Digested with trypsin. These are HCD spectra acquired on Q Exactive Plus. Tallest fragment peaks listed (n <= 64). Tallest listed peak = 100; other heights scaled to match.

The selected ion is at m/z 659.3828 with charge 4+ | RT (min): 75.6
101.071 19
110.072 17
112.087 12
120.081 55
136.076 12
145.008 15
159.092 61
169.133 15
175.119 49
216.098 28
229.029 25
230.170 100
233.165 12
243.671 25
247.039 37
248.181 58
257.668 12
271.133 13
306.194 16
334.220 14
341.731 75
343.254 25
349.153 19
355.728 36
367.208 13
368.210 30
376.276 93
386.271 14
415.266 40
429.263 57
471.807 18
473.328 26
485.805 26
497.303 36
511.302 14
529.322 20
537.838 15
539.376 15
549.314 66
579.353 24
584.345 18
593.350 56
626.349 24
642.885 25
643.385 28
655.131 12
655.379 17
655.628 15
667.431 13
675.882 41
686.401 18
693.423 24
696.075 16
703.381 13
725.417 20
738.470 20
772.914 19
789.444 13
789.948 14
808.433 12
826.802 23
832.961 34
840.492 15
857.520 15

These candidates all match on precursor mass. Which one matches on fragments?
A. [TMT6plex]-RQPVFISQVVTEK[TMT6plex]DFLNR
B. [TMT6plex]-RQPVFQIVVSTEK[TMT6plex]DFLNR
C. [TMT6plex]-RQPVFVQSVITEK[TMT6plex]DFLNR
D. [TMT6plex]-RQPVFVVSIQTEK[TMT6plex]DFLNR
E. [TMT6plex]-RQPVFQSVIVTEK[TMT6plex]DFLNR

A = [TMT6plex]-RQPVFISQVVTEK[TMT6plex]DFLNR.

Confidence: 99%
Assignments: 175.119 (y1+), 549.314 (y4+), 511.302 (y6++), 626.349 (y8++), 675.882 (y9++), 725.417 (y10++), 789.444 (y11++), 832.961 (y12++), 386.271 (b1+), 257.668 (b2++), 306.194 (b3++), 355.728 (b4++), 857.520 (b5+), 429.263 (b5++), 485.805 (b6++), 529.322 (b7++), 593.350 (b8++), 642.885 (b9++), 696.075 (b14+++), 497.303 (b2-NH3+), 693.423 (b4-NH3+), 840.492 (b5-NH3+), 584.345 (b8-H2O++), 655.131 (prec-NH3++++), 216.098 (internal-SQ), 703.381 (internal-TEK[TMT6plex]D), 101.071 (Q immonium), 112.087 (R-NH3 immonium), 120.081 (F immonium), 230.170 (cleaved tag), 643.385 (b9++ iso1), 655.379 (prec-NH3++++ iso1), 655.628 (prec-NH3++++ iso2), 789.948 (y11++ iso1)